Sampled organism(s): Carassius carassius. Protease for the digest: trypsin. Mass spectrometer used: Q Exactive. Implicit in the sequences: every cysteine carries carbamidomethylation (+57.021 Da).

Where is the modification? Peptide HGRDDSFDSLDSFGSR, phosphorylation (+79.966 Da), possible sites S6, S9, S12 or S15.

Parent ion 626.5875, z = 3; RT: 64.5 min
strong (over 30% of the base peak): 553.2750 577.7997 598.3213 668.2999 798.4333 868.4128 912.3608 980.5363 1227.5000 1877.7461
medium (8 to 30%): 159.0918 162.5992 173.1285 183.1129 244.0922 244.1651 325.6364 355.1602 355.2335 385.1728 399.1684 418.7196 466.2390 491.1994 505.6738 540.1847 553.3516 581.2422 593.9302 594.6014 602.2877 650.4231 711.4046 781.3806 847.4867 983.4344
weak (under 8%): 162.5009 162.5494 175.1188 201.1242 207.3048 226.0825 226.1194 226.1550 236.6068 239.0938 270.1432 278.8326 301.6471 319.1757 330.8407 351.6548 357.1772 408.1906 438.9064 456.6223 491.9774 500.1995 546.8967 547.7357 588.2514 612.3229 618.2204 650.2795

Modification at S6 explains b8++ at 505.6738, y8 at 868.4128 and y9 at 983.4344; modification at S9 does not. y5 at 553.2750, y6 at 668.2999 and y8 at 868.4128 will fit S6 but will not fit S12. For y5 at 553.2750, y6 at 668.2999 and y8 at 868.4128, S6 gives a match and placement on S15 gives none. The modification is assigned to S6: HGRDDS[Phospho]FDSLDSFGSR.

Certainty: almost certain
Fragment annotation: int(SL-CO) 173.13, y1 175.12, int(SL-H2O) 183.11, int(SL) 201.12, y3 319.18, b6-H3PO4++ 325.64, b7-H3PO4++ 399.17, y4 466.24, b9-H3PO4++ 500.20, b8++ 505.67, b9-H2O++ 540.18, y5 553.28, b5 581.24, precursor-H3PO4+++ 593.93, y6-H2O 650.28, y6 668.30, y7 781.38, y8 868.41, b8-H3PO4 912.36, y9 983.43, b11-H3PO4 1227.50, precursor 1877.75